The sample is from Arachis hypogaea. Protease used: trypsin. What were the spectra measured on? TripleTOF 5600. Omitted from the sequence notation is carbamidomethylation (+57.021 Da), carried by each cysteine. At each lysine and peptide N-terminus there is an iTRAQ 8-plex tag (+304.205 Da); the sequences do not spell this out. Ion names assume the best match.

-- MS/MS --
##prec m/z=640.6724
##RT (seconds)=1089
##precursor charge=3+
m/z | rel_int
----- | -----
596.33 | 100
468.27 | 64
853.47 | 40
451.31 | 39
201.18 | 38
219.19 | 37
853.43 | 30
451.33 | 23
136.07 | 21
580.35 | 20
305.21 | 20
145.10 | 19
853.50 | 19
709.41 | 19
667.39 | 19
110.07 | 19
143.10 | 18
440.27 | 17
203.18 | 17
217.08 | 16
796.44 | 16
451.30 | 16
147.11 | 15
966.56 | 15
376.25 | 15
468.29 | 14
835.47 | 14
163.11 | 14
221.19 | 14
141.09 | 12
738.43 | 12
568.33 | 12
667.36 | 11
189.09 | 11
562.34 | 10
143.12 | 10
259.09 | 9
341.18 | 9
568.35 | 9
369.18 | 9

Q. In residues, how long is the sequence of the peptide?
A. Residue count: 12.

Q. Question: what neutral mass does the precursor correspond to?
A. The expression (m/z − 1.00728) × 3 evaluates to 1918.995 Da.

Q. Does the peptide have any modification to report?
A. No modifications to list.

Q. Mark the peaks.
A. y1 451.31, y2 580.35, y3 667.39, y4 738.43, y5 853.43, b1 468.27, b2 596.33, b3 709.41, b4 796.44, b5 853.47, b6 966.56, y2-H2O 562.34, b5-H2O 835.47, a1 440.27, a2 568.35, internal TD-CO 189.09, internal TD 217.08, Y immonium 136.07, whole tag 305.21

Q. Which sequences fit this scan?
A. YQISGLTDASEK
Est. probability: 0.99
Lower-ranked matches: -

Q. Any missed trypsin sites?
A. Missed sites: 0.